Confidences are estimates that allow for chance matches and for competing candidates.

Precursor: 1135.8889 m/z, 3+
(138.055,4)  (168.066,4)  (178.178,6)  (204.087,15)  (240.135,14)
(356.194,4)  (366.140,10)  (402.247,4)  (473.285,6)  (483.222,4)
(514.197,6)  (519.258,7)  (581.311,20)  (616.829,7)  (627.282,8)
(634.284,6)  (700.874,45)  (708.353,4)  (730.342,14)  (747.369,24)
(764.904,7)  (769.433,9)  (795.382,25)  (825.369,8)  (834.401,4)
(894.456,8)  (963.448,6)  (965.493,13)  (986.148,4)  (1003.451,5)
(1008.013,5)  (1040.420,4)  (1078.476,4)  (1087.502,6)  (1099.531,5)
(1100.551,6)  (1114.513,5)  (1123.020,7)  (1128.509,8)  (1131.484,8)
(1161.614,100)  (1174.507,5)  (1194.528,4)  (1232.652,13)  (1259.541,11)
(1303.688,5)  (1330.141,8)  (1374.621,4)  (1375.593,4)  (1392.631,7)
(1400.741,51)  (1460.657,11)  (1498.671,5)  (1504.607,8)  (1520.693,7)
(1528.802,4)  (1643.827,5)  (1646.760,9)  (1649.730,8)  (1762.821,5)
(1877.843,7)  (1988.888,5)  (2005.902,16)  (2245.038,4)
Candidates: {"AGNLYDISEDNSLQELDQPAAPVAVSSNASTTK": "near certain, 99%"}
PTMs: none
Mass error: +6.7 ppm
Explained intensity: 71%
Bond coverage: 20 of 32
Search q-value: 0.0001
From protein: Glutamate receptor ionotropic, NMDA 2B (Grin2b, Q01097)
Neutral mass: 3404.645 Da
Labelled peaks: int. PAA (240.14); b(4) (356.19); b(5) (519.26); y(12)(2+) (581.31); y(13)(2+) (616.83); b(6) (634.28); y(15)(2+) (700.87); y(7) (708.35); b(7)-NH3 (730.34); b(7) (747.37); y(16)(2+) (764.90); y(8) (795.38); b(8) (834.40); y(9) (894.46); b(9) (963.45); y(10) (965.49); b(10) (1078.48); y(12) (1161.61); b(11)-H2O (1174.51); y(13) (1232.65); y(14) (1303.69); y(26)(2+) (1330.14); b(13)-H2O (1374.62); b(13)-NH3 (1375.59); b(13) (1392.63); y(15) (1400.74); b(14) (1520.69); y(16) (1528.80); y(17) (1643.83); b(15) (1649.73); b(16) (1762.82); b(17) (1877.84); b(18)-NH3 (1988.89); b(18) (2005.90); b(21) (2245.04)

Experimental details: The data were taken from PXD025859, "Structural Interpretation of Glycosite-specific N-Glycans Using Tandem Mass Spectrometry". The sample: organism: Mus musculus; material: brain; treatment: hexosaminidase. Digestion: trypsin. The instrument was Orbitrap Fusion Lumos, and the fragmentation method was HCD.